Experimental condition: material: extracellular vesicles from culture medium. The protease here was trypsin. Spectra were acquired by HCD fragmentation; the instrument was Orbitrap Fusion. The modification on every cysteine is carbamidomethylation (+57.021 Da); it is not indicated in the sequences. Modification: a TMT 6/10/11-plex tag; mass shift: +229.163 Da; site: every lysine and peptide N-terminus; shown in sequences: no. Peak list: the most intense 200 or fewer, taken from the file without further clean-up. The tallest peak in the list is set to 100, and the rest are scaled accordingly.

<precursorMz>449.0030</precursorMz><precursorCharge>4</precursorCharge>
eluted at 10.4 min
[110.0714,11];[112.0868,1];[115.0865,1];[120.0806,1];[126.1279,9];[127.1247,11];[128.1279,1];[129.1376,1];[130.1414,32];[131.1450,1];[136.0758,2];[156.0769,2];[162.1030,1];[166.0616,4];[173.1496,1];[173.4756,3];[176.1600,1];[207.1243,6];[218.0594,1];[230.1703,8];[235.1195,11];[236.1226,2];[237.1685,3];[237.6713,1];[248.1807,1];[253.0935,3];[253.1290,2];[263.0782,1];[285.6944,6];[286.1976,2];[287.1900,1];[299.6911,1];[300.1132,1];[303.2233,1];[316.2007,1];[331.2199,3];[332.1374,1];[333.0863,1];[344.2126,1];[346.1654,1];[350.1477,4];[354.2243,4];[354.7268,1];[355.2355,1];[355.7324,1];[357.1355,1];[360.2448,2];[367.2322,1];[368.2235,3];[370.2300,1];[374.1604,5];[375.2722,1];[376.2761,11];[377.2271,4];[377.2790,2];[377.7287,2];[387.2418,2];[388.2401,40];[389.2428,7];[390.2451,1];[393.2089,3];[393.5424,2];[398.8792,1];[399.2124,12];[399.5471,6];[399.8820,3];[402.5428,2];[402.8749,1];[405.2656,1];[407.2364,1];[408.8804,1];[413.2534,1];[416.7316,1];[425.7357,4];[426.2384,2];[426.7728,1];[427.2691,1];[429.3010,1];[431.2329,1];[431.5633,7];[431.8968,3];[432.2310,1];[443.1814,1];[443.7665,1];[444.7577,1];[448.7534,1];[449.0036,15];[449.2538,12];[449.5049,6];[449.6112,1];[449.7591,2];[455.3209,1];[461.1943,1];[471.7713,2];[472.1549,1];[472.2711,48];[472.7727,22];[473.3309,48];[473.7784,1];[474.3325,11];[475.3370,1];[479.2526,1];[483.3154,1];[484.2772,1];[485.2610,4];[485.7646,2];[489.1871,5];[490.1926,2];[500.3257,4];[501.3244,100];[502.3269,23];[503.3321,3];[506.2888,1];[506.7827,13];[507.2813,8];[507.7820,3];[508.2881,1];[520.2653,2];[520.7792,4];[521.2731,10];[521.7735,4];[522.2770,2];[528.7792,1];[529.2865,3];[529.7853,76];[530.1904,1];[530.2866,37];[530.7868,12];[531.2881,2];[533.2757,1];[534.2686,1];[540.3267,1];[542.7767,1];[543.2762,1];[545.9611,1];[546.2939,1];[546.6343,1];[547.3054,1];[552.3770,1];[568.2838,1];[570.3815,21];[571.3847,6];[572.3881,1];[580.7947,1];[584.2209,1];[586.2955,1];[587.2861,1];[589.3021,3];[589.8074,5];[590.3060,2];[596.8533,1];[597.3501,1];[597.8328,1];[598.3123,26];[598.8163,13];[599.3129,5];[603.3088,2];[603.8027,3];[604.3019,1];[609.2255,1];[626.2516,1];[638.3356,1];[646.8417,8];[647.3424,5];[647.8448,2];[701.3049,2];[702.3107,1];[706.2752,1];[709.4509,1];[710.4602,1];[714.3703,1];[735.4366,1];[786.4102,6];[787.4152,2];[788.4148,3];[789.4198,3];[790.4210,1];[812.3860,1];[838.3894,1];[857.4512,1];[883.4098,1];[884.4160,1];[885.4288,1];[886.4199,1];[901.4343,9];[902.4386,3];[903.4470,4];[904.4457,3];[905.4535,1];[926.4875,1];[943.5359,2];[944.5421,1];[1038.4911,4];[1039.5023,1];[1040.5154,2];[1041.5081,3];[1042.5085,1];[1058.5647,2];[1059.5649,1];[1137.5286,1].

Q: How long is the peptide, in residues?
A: The peptide is 12 residues long.

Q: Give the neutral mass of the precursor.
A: By the relation M = (m/z − 1.00728) × 4, M is 1791.983 Da.

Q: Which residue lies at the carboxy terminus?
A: Lysine (K).

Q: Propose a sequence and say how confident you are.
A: TGIPHN[+0.9840]GCRPPK
Certainty: firm
Alternative assignments: n/a

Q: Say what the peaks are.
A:
* 376.28 = y1
* 473.33 = y2
* 237.17 = y2²⁺
* 570.38 = y3
* 285.69 = y3²⁺
* 943.54 = y6
* 472.27 = y6²⁺
* 1058.56 = y7
* 529.79 = y7²⁺
* 598.31 = y8²⁺
* 399.21 = y8³⁺
* 646.84 = y9²⁺
* 431.56 = y9³⁺
* 331.22 = b1
* 388.24 = b2
* 501.32 = b3
* 735.44 = b5
* 368.22 = b5²⁺
* 425.74 = b6²⁺
* 455.32 = y2-H2O
* 709.45 = y4-NH3
* 355.24 = y4-NH3²⁺
* 521.27 = y7-NH3²⁺
* 589.81 = y8-NH3²⁺
* 370.23 = b2-H2O
* 483.32 = b3-H2O
* 416.73 = b6-H2O²⁺
* 603.31 = b9-H2O²⁺
* 603.80 = b9-NH3²⁺
* 303.22 = a1
* 360.24 = a2
* 449.00 = parent⁴⁺
* 207.12 = internal PH-CO
* 218.06 = internal GC
* 235.12 = internal PH
* 253.09 = internal HN[+0.9840]
* 333.09 = internal N[+0.9840]GC
* 350.15 = internal PHN[+0.9840]
* 374.16 = internal GCR
* 489.19 = internal N[+0.9840]GCR
* 110.07 = immonium H
* 112.09 = immonium R-NH3
* 230.17 = whole tag
* 126.13 = reporter ion
* 127.12 = reporter ion
* 128.13 = reporter ion
* 129.14 = reporter ion
* 130.14 = reporter ion
* 131.15 = reporter ion
* 236.12 = internal PH isotope
* 237.67 = y2²⁺ isotope
* 286.20 = y3²⁺ isotope
* 377.28 = y1 isotope
* 389.24 = b2 isotope
* 390.25 = b2 2nd isotope
* 399.55 = y8³⁺ isotope
* 399.88 = y8³⁺ 2nd isotope
* 426.24 = b6²⁺ isotope
* 431.90 = y9³⁺ isotope
* 432.23 = y9³⁺ 2nd isotope
* 449.25 = parent⁴⁺ isotope
* 449.50 = parent⁴⁺ 2nd isotope
* 449.76 = parent⁴⁺ 3rd isotope
* 472.77 = y6²⁺ isotope
* 474.33 = y2 isotope
* 475.34 = y2 2nd isotope
* 490.19 = internal N[+0.9840]GCR isotope
* 502.33 = b3 isotope
* 503.33 = b3 2nd isotope
* 521.77 = y7-NH3²⁺ isotope
* 522.28 = y7-NH3²⁺ 2nd isotope
* 530.29 = y7²⁺ isotope
* 530.79 = y7²⁺ 2nd isotope
* 531.29 = y7²⁺ 3rd isotope
* 571.38 = y3 isotope
* 572.39 = y3 2nd isotope
* 590.31 = y8-NH3²⁺ isotope
* 598.82 = y8²⁺ isotope
* 599.31 = y8²⁺ 2nd isotope
* 604.30 = b9-NH3²⁺ isotope
* 647.34 = y9²⁺ isotope
* 647.84 = y9²⁺ 2nd isotope
* 944.54 = y6 isotope
* 1059.56 = y7 isotope